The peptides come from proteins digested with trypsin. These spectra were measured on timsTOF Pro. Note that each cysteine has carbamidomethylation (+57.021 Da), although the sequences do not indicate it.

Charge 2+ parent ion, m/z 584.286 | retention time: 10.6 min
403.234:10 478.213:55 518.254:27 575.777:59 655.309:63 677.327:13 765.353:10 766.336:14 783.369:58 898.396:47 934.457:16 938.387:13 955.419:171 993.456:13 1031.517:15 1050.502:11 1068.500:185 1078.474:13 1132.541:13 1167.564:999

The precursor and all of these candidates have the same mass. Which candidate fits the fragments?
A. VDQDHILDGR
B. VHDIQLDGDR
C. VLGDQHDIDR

C fits best. Series b and y, matched ions: 2 for A, 2 for B and 9 for C.

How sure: 99%
Annotated peaks: 478.21 = y8^2; 518.25 = y4; 575.78 = precursor-17^2; 655.31 = y5; 765.35 = b7; 766.34 = y6-17; 783.37 = y6; 898.40 = y7; 938.39 = y8-17; 955.42 = y8; 993.46 = b9; 1050.50 = y9-18; 1068.50 = y9; 1167.56 = precursor